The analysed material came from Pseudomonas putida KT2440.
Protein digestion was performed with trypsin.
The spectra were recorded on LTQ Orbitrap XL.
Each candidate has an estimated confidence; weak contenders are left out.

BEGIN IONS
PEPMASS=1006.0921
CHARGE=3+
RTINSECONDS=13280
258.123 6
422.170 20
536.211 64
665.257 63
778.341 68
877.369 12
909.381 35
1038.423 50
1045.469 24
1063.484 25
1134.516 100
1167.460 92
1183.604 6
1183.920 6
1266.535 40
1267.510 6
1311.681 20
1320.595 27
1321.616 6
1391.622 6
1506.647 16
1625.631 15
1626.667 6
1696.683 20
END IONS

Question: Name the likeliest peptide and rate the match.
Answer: FAGETHAYSVAWADDEVEEMLENC[Carbamidomethyl]DK - 0.99

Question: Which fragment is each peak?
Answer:
1134.516 b11
1167.460 y9
778.341 y6
536.211 y4
665.257 y5
1038.423 y8
1266.535 y10
909.381 y7
1320.595 b12
1063.484 b10
1045.469 b10-H2O
422.170 y3
1696.683 y14
1506.647 b14
1625.631 y13
877.369 b8
1391.622 b13
258.123 b3-H2O

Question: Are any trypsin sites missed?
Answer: Missed sites: 0.